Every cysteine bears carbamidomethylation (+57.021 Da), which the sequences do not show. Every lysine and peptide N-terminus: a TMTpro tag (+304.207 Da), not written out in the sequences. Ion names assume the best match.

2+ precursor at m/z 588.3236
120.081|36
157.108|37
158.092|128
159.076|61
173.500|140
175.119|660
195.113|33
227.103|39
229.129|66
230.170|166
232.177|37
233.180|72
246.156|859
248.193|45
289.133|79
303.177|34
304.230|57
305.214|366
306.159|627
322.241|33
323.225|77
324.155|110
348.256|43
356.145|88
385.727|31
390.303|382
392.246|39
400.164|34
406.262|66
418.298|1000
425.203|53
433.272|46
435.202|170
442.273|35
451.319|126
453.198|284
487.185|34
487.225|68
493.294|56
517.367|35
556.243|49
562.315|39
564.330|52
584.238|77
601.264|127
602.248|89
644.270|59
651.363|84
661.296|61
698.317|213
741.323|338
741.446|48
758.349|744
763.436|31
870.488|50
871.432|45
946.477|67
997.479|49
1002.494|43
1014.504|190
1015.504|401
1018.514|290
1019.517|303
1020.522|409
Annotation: y1-H2O 157.108; y1-NH3 158.092; y1 175.119; internal PP 195.113; internal PE 227.103; y2-NH3 289.133; whole tag 305.214; y2 306.159; internal PPE 324.155; internal PEE 356.145; a1 390.303; b1 418.298; y3 435.202; internal PPEE 453.198; internal PEEM 487.185; internal PPEEM 584.238; y5-NH3 644.270; y5 661.296; y6-NH3 741.323; b4 741.446; y6 758.349; b5 870.488
Best match: IPPEEMR
Reliability: 95%
Mods: only the fixed ones
Chemical formula: C45[13C]7H87N11[15N]2O15S
Mass error: -1.2 ppm
Matched intensity: 53%
Cleavages seen: 5 of 6
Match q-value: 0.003
Order taken from the database: P3-E4

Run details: Organism of origin: Rattus norvegicus. Sample details: material: whole brain. Cleavage enzyme: trypsin. Precursors were fragmented using HCD; instrument: Orbitrap Fusion.